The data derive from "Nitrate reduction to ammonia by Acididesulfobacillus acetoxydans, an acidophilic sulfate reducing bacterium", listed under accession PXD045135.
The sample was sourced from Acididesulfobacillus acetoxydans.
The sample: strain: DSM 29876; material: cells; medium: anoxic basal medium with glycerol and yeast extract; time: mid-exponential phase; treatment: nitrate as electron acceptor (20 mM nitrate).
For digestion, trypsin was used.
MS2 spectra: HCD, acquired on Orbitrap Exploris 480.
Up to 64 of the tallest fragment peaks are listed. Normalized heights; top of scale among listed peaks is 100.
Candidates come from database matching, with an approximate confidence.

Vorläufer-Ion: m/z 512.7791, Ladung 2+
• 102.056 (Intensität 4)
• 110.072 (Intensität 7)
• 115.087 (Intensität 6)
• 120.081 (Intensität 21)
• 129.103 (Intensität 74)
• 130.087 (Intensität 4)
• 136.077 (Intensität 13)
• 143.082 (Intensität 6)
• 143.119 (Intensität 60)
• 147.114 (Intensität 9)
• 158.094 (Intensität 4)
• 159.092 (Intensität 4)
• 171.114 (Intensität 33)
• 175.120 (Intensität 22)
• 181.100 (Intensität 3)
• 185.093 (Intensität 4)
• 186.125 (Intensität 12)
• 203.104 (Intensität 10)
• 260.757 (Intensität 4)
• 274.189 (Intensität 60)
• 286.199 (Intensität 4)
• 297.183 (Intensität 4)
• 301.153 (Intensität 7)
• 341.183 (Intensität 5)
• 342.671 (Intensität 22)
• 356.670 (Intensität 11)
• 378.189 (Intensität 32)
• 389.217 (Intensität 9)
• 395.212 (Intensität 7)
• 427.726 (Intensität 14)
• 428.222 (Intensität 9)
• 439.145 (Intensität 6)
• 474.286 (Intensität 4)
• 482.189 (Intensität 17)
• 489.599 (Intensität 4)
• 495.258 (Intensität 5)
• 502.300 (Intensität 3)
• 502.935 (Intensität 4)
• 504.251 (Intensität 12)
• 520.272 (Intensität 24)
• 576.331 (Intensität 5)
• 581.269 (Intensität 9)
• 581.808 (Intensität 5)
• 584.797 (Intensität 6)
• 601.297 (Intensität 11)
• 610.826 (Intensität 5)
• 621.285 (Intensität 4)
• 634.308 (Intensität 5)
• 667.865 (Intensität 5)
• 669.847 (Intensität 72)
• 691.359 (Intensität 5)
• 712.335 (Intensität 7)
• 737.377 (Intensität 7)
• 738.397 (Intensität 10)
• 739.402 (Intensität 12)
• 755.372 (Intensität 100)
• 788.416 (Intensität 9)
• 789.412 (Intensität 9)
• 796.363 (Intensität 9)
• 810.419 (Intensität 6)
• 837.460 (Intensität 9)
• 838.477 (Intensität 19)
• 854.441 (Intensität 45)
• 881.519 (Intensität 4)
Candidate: GLVAT(-h2o)PDDVR (0.90)
Modified residues: dehydration on T5
Formula: C44H73N13O15
Precursor error: +8.5 ppm
Bonds covered: 7 of 9
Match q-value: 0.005
Protein match: Glycerol-3-phosphate dehydrogenase (DEACI_1302, A0A8S0W7E1)
Organism: Acididesulfobacillus acetoxydans
Measured neutral mass: 1023.544 Da
Order not fixed by the main ion series: G1-L2, P6-D7
Annotation: y1 +R at 175.120, y2 +V at 274.189, y3 +D at 389.217, y5 +PD at 601.297, y5^2+ at 301.153, y6^2+ +T(-h2o) at 342.671, y7 +A at 755.372, y7^2+ at 378.189, y8 +V at 854.441, y8^2+ at 427.726, b2 +GL at 171.114, y1-17 at 158.094, a2 at 143.119, T(-h2o)P internal at 181.100